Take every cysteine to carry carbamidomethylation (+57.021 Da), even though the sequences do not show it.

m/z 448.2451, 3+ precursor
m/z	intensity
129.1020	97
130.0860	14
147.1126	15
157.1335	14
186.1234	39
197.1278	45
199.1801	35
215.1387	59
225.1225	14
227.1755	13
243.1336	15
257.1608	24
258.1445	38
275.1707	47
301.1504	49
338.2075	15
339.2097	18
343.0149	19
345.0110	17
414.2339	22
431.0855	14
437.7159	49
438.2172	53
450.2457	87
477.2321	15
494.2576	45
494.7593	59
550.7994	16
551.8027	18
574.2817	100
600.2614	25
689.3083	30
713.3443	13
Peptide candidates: {"ELLLGKDPSDQK": 0.99}
Theoretical neutral mass: 1341.7140 Da | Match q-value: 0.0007
Peak assignments: [(129.1020, "y1-H2O+"), (130.0860, "y1-NH3+"), (147.1126, "y1+"), (186.1234, "int. GK"), (199.1801, "int. LL-CO"), (215.1387, "a2+"), (225.1225, "b2-H2O+"), (227.1755, "int. LL"), (243.1336, "b2+"), (257.1608, "y2-H2O+"), (258.1445, "y2-NH3+"), (275.1707, "y2+"), (301.1504, "int. GKD"), (338.2075, "b3-H2O+"), (414.2339, "int. LGKD"), (437.7159, "y8++"), (438.2172, "y8++ isotope"), (477.2321, "y4+"), (494.2576, "y9++"), (550.7994, "y10++"), (574.2817, "y5+"), (689.3083, "y6+")]

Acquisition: Conditions of this sample: material: biological traces on historical clothing; extract: SDS-PAGE single band, trypsin digest. The sample was digested using trypsin. Tandem mass spectra were obtained on Orbitrap Astral.